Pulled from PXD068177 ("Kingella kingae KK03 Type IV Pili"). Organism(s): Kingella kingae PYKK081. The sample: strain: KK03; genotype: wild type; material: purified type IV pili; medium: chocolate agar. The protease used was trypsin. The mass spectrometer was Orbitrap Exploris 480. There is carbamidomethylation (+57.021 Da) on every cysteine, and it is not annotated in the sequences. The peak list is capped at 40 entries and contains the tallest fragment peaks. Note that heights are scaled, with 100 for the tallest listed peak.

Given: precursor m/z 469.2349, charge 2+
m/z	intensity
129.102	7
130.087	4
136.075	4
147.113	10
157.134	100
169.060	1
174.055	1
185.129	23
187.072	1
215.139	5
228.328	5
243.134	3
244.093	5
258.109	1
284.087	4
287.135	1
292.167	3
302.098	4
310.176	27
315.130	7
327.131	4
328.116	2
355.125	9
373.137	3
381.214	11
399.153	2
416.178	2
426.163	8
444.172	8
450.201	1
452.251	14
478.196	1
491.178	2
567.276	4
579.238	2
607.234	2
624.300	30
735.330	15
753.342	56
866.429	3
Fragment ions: y1 147.113 | y2 310.176 | y3 381.214 | y4 452.251 | y5 567.276 | y6 624.300 | y7 753.342 | y8 866.429 | b2 185.129 | y1-H2O 129.102 | y1-NH3 130.087 | y2-H2O 292.167 | y7-H2O 735.330 | a2 157.134 | int(EG-H2O) 169.060 | int(EG) 187.072 | int(LE-CO) 215.139 | int(LE) 243.134 | int(GDA) 244.093 | int(DAA) 258.109 | int(EGD-H2O) 284.087 | int(EGD) 302.098 | int(GDAA) 315.130 | int(EGDA) 373.137 | Imm-Y 136.075
Call: ALEGDAAYK
Posterior probability: 99%
Competing matches: nothing close
Molecular formula: C41H64N10O15
Monoisotopic mass: 936.4553 Da
Matched intensity: 87%
Bonds covered: 8 of 8
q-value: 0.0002
Source protein: Elongation factor Tu (tufA_1, A0AAX2J199)
Taxon: Kingella kingae
Order taken from the database: none